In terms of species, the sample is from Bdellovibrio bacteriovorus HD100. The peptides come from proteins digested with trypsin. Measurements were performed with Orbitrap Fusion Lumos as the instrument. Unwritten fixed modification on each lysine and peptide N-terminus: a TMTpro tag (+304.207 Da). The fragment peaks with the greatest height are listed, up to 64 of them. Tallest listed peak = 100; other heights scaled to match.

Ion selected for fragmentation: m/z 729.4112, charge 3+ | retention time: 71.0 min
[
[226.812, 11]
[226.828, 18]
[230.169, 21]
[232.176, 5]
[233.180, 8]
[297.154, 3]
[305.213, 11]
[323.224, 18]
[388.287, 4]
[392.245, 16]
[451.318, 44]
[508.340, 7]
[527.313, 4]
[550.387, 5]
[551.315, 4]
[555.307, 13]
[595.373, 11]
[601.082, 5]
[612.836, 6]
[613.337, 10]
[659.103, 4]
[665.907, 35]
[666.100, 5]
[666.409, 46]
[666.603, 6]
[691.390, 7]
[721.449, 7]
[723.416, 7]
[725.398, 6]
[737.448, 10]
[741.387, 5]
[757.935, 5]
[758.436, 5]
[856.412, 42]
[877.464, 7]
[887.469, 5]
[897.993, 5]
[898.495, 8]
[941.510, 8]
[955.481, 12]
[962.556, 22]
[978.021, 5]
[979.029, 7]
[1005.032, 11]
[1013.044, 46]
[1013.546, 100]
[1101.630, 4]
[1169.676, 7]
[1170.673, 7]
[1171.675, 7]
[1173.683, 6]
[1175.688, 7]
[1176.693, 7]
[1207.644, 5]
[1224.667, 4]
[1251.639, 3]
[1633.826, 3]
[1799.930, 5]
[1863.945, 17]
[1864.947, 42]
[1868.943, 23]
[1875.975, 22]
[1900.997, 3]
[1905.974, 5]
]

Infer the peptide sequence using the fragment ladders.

The precursor's neutral mass is 2185.212 Da, given m/z 729.4112 and charge 3+.

For the y series, read from the C-terminus and start from water plus a proton (19.018):
y1 451.318: +432.300 = K(+304.21)
y2 508.340: +57.022 = G
y3 595.373: +87.033 = S
y4 666.409: +71.036 = A
y5 737.448: +71.039 = A
y7 962.556: +225.108 = a mass that would fit P + Q
The gap from the last y ion to the whole peptide (MH+) is 1223.66, which corresponds to a gap of unknown composition

Reading from the N-terminal end, the b series starts at a proton (1.007):
b1 392.245: +391.238 = S with the terminal +304.21
b2 555.307: +163.062 = Y
b3 741.387: +186.080 = W
b4 856.412: +115.025 = D
b5 955.481: +99.069 = V
b7 1224.667: +269.186 = a mass that would fit L/I + R

Reading, N- to C-terminus: SYWDV(269.186 Da)(225.108 Da)AASGK (unresolved stretches are given as masses).

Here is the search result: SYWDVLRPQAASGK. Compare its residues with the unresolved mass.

LR accounts for the 269.186 gap (calc. 269.185).
PQ accounts for the 225.108 gap (calc. 225.111).
Peptide mass: 2185.214 Da (calculated).

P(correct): 99%
Annotation: [(666.409, "y4"), (451.318, "y1"), (856.412, "b4"), (665.907, "y10²⁺"), (962.556, "y7"), (392.245, "b1"), (555.307, "b2"), (955.481, "b5"), (305.213, "tag ion"), (595.373, "y3"), (737.448, "y5"), (898.495, "y13²⁺+i"), (508.340, "y2"), (723.416, "y11²⁺"), (725.398, "b9²⁺"), (612.836, "b7²⁺"), (897.993, "y13²⁺"), (1207.644, "b7-NH3"), (741.387, "b3"), (1101.630, "y8-NH3"), (527.313, "a2"), (1224.667, "b7"), (551.315, "y8-NH3²⁺"), (297.154, "int PQA")]